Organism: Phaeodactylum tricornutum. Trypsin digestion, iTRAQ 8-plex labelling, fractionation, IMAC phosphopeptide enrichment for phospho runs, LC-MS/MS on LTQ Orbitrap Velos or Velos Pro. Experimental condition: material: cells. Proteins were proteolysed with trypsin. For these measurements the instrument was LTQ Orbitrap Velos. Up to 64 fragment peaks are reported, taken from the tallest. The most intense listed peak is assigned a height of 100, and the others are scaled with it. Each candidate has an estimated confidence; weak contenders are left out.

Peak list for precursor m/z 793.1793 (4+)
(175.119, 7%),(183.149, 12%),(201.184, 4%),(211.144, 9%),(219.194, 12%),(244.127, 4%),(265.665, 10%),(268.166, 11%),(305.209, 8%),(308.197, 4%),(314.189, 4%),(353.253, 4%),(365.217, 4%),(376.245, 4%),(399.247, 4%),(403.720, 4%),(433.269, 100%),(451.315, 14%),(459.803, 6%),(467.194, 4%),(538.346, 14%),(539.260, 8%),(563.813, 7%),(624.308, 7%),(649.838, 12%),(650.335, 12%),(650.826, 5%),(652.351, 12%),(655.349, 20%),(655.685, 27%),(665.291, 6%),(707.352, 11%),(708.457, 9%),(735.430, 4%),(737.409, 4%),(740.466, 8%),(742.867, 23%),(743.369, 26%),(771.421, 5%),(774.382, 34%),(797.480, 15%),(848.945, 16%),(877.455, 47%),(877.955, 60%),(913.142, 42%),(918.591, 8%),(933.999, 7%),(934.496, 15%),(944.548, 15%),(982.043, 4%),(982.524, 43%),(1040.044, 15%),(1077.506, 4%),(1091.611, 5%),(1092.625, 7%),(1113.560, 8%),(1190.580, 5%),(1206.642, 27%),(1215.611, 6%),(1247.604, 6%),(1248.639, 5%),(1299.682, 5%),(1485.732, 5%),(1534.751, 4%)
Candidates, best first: {"(itraq8)-QPPLGFFDPLGLVADGDQEK(itraq8)FDR": "firm"}
Modifications: an iTRAQ 8-plex tag on the N-terminus and an iTRAQ 8-plex tag on K20; Elemental formula: C131[13C]14H221N35[15N]2O42; Precursor error: +5.5 ppm; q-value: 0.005
Fragment assignments: 175.119 -> y(1) +R | 563.813 -> y(6)++ | 649.838 -> y(8)++ +GD | 707.352 -> y(9)++ +D | 742.867 -> y(10)++ +A | 848.945 -> y(12)++ +LV | 877.455 -> y(13)++ +G | 933.999 -> y(14)++ +L | 982.524 -> y(15)++ +P | 655.349 -> y(15)+++ | 1040.044 -> y(16)++ +D | 1113.560 -> y(17)++ +F | 1215.611 -> y(19)++ +GF | 913.142 -> y(22)+++ +PPL | 433.269 -> b(1) +(itraq8)-Q | 740.466 -> b(4) +PPL | 797.480 -> b(5) +G | 944.548 -> b(6) +F | 1091.611 -> b(7) +F | 1206.642 -> b(8) +D | 183.149 -> internal-PL-CO | 211.144 -> internal-PL | 268.166 -> internal-PLG | 308.197 -> internal-PPL | 365.217 -> internal-PPLG | 467.194 -> internal-GFFD | 650.335 -> y(8)++ isotope | 655.685 -> y(15)+++ isotope | 743.369 -> y(10)++ isotope | 877.955 -> y(13)++ isotope